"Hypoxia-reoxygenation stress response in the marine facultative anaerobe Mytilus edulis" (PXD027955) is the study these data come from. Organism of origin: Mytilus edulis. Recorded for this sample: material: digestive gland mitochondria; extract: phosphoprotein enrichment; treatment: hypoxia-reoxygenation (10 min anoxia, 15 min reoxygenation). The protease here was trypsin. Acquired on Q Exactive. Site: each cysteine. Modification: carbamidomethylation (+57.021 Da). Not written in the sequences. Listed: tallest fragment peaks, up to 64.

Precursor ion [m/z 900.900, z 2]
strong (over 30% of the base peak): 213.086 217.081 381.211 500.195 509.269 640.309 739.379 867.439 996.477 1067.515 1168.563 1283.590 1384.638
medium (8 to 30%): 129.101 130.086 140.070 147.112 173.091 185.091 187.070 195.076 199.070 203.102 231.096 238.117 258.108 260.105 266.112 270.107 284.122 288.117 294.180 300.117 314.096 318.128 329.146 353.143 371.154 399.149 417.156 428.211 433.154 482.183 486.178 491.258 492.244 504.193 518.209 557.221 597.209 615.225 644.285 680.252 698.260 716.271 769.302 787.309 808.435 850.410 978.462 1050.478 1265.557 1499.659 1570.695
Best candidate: ETADTDTAEQVMQSFK - very strong, 99%
Intensity explained: 81% | Cleavages seen: 14 of 15 | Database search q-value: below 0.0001 | Protein match: F-actin cross-linking protein (MEDL_7186, A0A8S3Q5J1)
Peak identities: 129.101 -> y1-18, 130.086 -> y1-17, 147.112 -> y1, 173.091 -> int TA, 187.070 -> int AD, 199.070 -> int DT-18, 203.102 -> a2, 213.086 -> b2-18, 217.081 -> int DT, 231.096 -> b2, 258.108 -> int EQ, 260.105 -> int MQ, 270.107 -> int TAD-18, 284.122 -> b3-18, 288.117 -> int TAD, 294.180 -> y2, 300.117 -> int TDT-18, 318.128 -> int TDT, 329.146 -> int AEQ, 381.211 -> y3, 399.149 -> b4-18, 417.156 -> b4, 428.211 -> int AEQV, 433.154 -> int DTDT, 491.258 -> y4-18, 492.244 -> y4-17, 500.195 -> b5-18, 509.269 -> y4, 518.209 -> b5, 615.225 -> b6-18, 640.309 -> y5, 716.271 -> b7-18, 739.379 -> y6, 787.309 -> b8-18, 850.410 -> y7-17, 867.439 -> y7, 978.462 -> y8-18, 996.477 -> y8, 1050.478 -> y9-17, 1067.515 -> y9, 1168.563 -> y10, 1283.590 -> y11, 1384.638 -> y12, 1499.659 -> y13, 1570.695 -> y14